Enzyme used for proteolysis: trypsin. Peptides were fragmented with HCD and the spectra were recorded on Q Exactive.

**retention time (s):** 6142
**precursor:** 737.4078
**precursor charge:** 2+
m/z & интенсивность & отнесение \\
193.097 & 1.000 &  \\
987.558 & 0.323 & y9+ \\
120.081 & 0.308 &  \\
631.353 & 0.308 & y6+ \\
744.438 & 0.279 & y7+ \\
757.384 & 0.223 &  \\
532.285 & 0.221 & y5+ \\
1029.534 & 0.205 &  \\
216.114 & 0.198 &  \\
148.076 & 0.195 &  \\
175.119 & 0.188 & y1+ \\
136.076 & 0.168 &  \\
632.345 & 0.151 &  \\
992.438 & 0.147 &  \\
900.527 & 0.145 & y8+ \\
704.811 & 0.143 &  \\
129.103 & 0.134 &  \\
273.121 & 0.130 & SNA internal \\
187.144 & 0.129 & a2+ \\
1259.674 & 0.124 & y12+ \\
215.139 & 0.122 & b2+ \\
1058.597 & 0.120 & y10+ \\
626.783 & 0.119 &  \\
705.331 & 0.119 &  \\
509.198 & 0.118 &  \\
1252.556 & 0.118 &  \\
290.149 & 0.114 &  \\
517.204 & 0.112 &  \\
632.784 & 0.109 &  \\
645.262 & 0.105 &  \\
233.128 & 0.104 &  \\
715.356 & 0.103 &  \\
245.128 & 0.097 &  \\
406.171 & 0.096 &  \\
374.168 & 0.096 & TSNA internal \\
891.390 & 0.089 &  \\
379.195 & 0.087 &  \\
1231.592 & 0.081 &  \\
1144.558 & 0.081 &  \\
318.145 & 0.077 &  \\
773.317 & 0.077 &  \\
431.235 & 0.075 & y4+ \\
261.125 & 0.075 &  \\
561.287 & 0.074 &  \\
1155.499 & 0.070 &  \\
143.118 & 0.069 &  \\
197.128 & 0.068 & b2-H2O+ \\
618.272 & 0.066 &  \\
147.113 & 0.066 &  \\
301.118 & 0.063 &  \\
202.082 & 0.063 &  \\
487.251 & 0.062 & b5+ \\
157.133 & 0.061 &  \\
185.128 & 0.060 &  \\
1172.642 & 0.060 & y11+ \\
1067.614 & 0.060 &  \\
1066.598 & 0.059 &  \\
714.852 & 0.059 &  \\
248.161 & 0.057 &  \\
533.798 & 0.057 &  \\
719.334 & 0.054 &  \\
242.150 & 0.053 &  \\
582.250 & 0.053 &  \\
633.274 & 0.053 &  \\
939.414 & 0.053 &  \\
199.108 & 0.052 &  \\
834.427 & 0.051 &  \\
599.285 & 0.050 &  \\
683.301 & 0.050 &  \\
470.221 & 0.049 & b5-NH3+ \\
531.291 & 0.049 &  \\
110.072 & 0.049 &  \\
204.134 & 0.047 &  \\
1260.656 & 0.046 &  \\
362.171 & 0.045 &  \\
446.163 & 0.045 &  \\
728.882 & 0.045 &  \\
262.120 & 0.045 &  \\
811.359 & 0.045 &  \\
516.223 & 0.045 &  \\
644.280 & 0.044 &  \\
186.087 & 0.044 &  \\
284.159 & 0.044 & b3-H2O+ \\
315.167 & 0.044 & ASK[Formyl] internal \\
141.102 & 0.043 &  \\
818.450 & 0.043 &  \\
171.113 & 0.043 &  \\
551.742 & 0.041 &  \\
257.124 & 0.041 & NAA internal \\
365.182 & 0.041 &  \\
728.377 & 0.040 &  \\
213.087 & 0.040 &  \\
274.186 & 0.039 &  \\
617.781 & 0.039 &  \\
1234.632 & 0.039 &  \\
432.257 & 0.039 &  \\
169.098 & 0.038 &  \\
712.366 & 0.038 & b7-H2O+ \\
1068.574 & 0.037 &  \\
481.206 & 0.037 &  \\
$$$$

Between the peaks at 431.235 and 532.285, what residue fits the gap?
gap=101.050; residue=threonine (T); residue mass=101.048

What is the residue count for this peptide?
The peptide is 14 residues long.

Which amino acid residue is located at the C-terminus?
Arginine, symbol R.

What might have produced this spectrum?
ITSNASK[Formyl]IVTNAAR
Conf.: 90%
Other candidates: none

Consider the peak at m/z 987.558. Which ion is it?
You are looking at y9+ at m/z 987.558, which corresponds to the last 9 residues (SKIVTNAAR), charge 1+.

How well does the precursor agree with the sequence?
Theoretical m/z = 737.4046, thus error = +4.3 ppm.

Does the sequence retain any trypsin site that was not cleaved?
Missed sites: 0.

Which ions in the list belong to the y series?
y1, y4, y5, y6, y7, y8, y9, y10, y11 and y12.